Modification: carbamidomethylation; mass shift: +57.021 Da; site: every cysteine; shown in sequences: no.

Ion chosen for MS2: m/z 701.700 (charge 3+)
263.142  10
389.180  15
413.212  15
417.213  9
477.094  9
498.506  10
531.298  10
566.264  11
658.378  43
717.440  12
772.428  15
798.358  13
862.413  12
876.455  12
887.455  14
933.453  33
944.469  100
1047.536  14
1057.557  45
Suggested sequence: GLW(diox)QPFTALLGDNPSIDVK
How sure: 35%
Neutral mass: 2102.078 Da
Peak assignments: 389.180: b3, 417.213: PFTA internal, 658.378: y6, 772.428: y7, 862.413: b7, 887.455: y8, 933.453: b8, 944.469: y9, 1057.557: y10

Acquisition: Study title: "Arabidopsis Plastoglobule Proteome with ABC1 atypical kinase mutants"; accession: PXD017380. Sample: Arabidopsis thaliana. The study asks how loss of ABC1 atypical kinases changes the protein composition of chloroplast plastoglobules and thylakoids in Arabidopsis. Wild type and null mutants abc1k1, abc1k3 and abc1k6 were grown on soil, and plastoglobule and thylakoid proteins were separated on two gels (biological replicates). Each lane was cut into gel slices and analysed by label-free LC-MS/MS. The protease here was trypsin. The measurements were made on Q Exactive.